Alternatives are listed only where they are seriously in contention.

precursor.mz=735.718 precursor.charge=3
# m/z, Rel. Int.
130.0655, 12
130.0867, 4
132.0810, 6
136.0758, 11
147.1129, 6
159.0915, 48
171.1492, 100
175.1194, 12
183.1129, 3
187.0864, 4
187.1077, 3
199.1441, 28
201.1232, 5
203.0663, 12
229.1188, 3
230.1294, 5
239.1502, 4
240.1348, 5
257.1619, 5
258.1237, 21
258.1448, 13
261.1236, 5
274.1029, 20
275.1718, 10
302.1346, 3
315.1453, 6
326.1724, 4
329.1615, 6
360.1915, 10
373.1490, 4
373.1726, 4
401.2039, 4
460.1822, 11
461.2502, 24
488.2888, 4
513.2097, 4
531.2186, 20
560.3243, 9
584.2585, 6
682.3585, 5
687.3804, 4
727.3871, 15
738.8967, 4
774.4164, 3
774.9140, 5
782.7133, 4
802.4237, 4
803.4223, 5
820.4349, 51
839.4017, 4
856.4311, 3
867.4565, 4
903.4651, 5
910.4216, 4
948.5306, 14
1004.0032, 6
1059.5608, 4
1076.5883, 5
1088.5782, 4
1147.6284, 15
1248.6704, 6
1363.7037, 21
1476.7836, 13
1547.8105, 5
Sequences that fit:
1. VVSDAWALDTAQKPYVWQK - 99%
Molecular formula: C103H153N25O29
Calculated mass: 2204.1266 Da
Share of listed intensity explained: 80%
Bond coverage: 15 of 18
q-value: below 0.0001
Protein: Serine/threonine-protein phosphatase (KK1_010779, A0A151TWV6)
Location: 176-194
Stretches of unproven order: S3-D4, P14-Y15
Peak annotations: 130.0867 is y(1)-NH3, 136.0758 is Y immonium, 147.1129 is y(1), 159.0915 is W immonium, 171.1492 is a(2), 187.1077 is int. VS, 199.1441 is b(2), 201.1232 is int. LD-CO, 203.0663 is int. SD, 229.1188 is int. LD, 230.1294 is int. AW-CO, 257.1619 is y(2)-H2O, 258.1237 is int. AW, 258.1448 is y(2)-NH3, 261.1236 is int. PY, 274.1029 is int. SDA, 275.1718 is y(2), 302.1346 is int. VSD, 315.1453 is int. WQ, 329.1615 is int. AWA, 360.1915 is int. PYV, 373.1490 is int. DAW, 373.1726 is int. VSDA, 401.2039 is b(4), 460.1822 is int. SDAW, 461.2502 is y(3), 488.2888 is int. KPYV, 560.3243 is y(4), 682.3585 is y(11)^2, 738.8967 is y(12)^2, 774.4164 is y(13)^2, 774.9140 is y(13)^2 13C, 820.4349 is y(6), 867.4565 is y(14)^2, 948.5306 is y(7), 1004.0032 is y(17)^2, 1059.5608 is y(8)-NH3, 1076.5883 is y(8), 1147.6284 is y(9), 1248.6704 is y(10), 1363.7037 is y(11), 1476.7836 is y(12), 1547.8105 is y(13)

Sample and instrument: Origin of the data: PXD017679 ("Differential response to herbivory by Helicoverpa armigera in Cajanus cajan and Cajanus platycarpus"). The sample analysed here came from Cajanus cajan. Peptides were generated by digestion with trypsin. The instrument was Q Exactive HF.